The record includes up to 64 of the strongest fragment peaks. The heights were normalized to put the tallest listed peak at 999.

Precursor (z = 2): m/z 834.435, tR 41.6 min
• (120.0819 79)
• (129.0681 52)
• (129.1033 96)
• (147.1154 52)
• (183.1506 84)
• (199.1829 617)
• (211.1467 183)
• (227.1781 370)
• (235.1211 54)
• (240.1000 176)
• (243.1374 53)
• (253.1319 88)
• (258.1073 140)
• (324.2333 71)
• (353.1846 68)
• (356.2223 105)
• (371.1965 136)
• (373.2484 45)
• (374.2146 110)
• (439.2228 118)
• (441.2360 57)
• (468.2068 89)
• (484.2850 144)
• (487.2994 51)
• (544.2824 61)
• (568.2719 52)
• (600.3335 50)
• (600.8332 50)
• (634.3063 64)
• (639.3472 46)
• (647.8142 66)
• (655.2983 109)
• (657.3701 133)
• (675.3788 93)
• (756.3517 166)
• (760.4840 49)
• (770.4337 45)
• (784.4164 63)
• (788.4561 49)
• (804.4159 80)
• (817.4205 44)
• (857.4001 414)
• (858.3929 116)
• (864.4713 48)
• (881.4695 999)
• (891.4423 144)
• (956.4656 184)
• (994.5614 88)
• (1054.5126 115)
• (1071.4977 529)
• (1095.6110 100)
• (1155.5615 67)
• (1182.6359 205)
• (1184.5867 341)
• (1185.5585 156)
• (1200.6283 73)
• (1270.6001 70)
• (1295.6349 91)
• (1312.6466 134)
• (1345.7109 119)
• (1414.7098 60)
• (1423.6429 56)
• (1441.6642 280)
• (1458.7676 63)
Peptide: IIEQLDVTTSEYEK
Probability correct: 99%
Other candidates: nothing close
PTMs: none
Elemental formula: C73H118N16O28
Theoretical neutral mass: 1666.8301 Da
Matched intensity: 47%
Backbone bonds with an ion: 11 of 13
From protein: 60 kDa heat shock protein, mitochondrial (HSPD1, P10809)
Organism: Homo sapiens
Precursor neutral mass: 1666.855 Da
Residues the ladder does not order: Y12-E13
Explained peaks: 147.1154 is y1 | 439.2228 is y3 | 568.2719 is y4 | 655.2983 is y5 | 756.3517 is y6 | 857.4001 is y7 | 956.4656 is y8 | 1071.4977 is y9 | 1184.5867 is y10 | 1312.6466 is y11 | 1441.6642 is y12 | 227.1781 is b2 | 356.2223 is b3 | 484.2850 is b4 | 129.1033 is y1-H2O | 1295.6349 is y11-NH3 | 647.8142 is y11-H2O^2 | 199.1829 is a2 | 243.1374 is IE internal | 353.1846 is IEQ-H2O internal | 371.1965 is IEQ internal

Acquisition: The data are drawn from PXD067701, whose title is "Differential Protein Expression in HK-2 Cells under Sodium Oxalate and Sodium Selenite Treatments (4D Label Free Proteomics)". organism=Homo sapiens. Sample conditions: strain: HK-2; material: cells; treatment: sodium oxalate. Digestion was done with trypsin. The measurements used Q Exactive as the mass spectrometer and HCD for fragmentation.